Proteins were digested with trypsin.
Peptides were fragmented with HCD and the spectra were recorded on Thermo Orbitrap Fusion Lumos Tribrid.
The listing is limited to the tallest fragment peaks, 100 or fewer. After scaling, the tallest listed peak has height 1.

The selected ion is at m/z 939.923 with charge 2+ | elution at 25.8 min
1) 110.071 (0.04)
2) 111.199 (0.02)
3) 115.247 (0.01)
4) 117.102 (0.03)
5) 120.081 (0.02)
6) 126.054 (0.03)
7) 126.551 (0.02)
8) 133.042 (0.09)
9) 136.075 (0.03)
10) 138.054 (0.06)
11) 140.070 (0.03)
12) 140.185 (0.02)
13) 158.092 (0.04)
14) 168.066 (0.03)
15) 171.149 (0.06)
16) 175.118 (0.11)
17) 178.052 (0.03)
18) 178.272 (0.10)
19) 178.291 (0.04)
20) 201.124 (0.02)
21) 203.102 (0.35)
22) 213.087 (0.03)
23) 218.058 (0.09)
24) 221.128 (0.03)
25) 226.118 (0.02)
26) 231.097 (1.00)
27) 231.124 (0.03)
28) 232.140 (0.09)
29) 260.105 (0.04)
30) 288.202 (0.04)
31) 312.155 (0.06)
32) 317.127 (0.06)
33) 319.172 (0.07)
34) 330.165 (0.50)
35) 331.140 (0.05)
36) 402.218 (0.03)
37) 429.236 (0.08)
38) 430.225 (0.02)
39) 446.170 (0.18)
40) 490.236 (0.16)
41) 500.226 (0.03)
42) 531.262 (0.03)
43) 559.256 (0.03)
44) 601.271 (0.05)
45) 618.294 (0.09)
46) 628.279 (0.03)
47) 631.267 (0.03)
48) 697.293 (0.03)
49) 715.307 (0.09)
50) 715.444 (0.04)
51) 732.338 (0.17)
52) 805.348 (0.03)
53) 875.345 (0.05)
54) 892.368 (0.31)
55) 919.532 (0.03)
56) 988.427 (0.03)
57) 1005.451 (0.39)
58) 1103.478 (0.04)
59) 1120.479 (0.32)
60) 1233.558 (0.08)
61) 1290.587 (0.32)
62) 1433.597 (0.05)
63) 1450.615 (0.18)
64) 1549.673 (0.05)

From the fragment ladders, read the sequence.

Taking the precursor at m/z 939.923 with its charge of 2+, we get a neutral mass of 1877.831 Da.

y series, C-terminal residue first, counted from water plus a proton (19.018):
y1 175.118: +156.100 = R
y2 232.140: +57.022 = G
y3 319.172: +87.032 = S
y5 490.236: +171.064 = possibly G + N
y6 618.294: +128.058 = Q
y7 732.338: +114.044 = N
y8 892.368: +160.030 = C(+57.02)
y9 1005.451: +113.083 = L/I
y10 1120.479: +115.028 = D
y11 1233.558: +113.079 = L/I
y12 1290.587: +57.029 = G
y13 1450.615: +160.028 = C(+57.02)
y14 1549.673: +99.058 = V
Gap from the last y ion to MH+: 329.17 = an open gap

b ladder, read from the N-terminal end, beginning with a proton (1.007):
b2 231.097: +230.090 = possibly E + T, or M + V
b3 330.165: +99.068 = V
b4 429.236: +99.071 = V

These singly charged ions give only part of the sequence: [230.090 Da]VVC[Carbamidomethyl]GLDLC[Carbamidomethyl]NQ[171.064 Da]SGR. Read L as L or I.

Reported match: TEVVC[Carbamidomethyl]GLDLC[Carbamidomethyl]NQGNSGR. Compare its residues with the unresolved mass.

The gap of 230.090 is TE, calculated 230.090.
The gap of 171.064 is GN, calculated 171.064.
The peptide's calculated mass is 1877.836 Da.

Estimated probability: 99%
Explained peaks: 133.042 [immonium C(cam)], 158.092 [y1-NH3], 175.118 [y1], 203.102 [a2], 213.087 [b2-H2O], 218.058 [int. C[Carbamidomethyl]G], 231.097 [b2], 232.140 [y2], 260.105 [int. VC[Carbamidomethyl]], 312.155 [b3-H2O], 317.127 [int. VC[Carbamidomethyl]G], 319.172 [y3], 330.165 [b3], 331.140 [int. C[Carbamidomethyl]GL], 429.236 [b4], 446.170 [int. C[Carbamidomethyl]GLD], 490.236 [y5], 601.271 [y6-NH3], 618.294 [y6], 628.279 [b6-H2O], 715.307 [y7-NH3], 732.338 [y7], 875.345 [y8-NH3], 892.368 [y8], 988.427 [y9-NH3], 1005.451 [y9], 1120.479 [y10], 1233.558 [y11], 1290.587 [y12], 1433.597 [y13-NH3], 1450.615 [y13], 1549.673 [y14]